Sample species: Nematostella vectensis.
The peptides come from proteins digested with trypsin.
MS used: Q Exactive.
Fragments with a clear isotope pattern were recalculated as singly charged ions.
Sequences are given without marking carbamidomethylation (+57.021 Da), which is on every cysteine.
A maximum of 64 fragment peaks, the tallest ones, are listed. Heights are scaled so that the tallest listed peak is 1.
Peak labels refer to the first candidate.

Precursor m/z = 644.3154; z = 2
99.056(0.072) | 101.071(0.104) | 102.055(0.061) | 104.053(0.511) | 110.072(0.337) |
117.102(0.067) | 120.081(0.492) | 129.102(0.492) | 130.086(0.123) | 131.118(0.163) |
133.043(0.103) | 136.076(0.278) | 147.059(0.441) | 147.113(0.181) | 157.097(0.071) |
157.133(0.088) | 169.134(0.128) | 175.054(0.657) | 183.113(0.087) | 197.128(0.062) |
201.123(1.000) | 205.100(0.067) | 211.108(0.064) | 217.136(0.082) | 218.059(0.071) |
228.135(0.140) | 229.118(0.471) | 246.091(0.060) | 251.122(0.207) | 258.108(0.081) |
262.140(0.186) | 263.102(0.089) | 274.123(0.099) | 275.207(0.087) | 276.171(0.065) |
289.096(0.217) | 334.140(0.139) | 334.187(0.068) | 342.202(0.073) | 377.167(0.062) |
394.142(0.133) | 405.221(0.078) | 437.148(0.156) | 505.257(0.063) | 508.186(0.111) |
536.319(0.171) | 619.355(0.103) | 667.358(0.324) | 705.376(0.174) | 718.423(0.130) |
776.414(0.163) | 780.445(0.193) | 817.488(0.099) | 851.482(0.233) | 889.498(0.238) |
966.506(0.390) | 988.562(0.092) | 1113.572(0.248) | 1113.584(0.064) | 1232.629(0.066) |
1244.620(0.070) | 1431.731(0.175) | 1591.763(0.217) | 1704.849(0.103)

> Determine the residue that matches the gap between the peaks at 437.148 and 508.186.
The step is 71.038; alanine (A) has residue mass 71.037 and matches it.

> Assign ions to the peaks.
- b1, 175.054
- Imm-M, 104.053
- Imm-F, 120.081
- y1-H2O, 129.102
- a1, 147.059
- y8, 966.506
- y5, 667.358
- y9, 1113.572
- y7, 851.482
- y6, 780.445
- y1, 147.113
- y4, 536.319
- b3, 437.148
- internal-FDA, 334.140
- y1-NH3, 130.086
- b4, 508.186
- y2, 275.207
- y5++, 334.187

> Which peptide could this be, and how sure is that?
{"(carb)-MFDAIMNFKK": "highly likely, 90%"}

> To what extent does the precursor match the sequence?
The theoretical m/z is 644.3149, which gives an error of +0.9 ppm.

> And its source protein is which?
Tr-type G domain-containing protein (NEMVEDRAFT_v1g162182, A7RSB9), residues 272 to 281.